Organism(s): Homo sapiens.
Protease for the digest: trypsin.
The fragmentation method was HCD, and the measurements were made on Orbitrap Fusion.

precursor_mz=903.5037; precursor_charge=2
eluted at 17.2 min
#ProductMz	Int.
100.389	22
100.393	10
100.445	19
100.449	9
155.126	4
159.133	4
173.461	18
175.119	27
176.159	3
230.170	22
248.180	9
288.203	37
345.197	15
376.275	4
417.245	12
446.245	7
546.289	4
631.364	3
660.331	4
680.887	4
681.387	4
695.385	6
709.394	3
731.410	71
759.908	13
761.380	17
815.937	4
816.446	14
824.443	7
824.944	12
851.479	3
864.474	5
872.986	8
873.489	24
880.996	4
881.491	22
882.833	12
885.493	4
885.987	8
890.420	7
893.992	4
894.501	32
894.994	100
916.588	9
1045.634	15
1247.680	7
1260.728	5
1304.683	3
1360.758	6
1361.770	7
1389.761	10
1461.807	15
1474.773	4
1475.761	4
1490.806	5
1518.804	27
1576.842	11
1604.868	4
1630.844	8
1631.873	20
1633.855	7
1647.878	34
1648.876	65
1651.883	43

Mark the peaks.
m/z 175.119: y1 +R
m/z 288.203: y2 +L
m/z 417.245: y3 +E
m/z 546.289: y4 +E
m/z 660.331: y5 +N
m/z 761.380: y6 +T
m/z 890.420: y7 +E
m/z 1247.680: y8 +K[+229.1629]
m/z 1360.758: y9 +L
m/z 680.887: y9^2+
m/z 1461.807: y10 +T
m/z 731.410: y10^2+
m/z 345.197: b1 +[+229.1629]-D
m/z 446.245: b2 +T
m/z 916.588: b4 +LK[+229.1629]
m/z 1045.634: b5 +E
m/z 1260.728: b7 +TN
m/z 1389.761: b8 +E
m/z 695.385: b8^2+
m/z 1518.804: b9 +E
m/z 759.908: b9^2+
m/z 816.446: b10^2+ +L
m/z 1361.770: a8
m/z 1490.806: a9
m/z 894.501: precursor-18^2+
m/z 894.994: precursor-17^2+
m/z 230.170: whole tag
m/z 681.387: y9^2+ iso1

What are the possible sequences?
#1 [+229.1629]-DTLK[+229.1629]ETNEELR (prob. 0.99)

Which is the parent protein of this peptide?
Protein Hook homolog 1 (HOOK1, Q9UJC3), residues 421 to 431.

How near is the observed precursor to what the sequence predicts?
Error -0.4 ppm vs. calculated m/z 903.5041.

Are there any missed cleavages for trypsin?
1, after K4.

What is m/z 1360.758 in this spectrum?
That's y9 at m/z 1360.758, in other words the last 9 residues (LKETNEELR), charge 1+.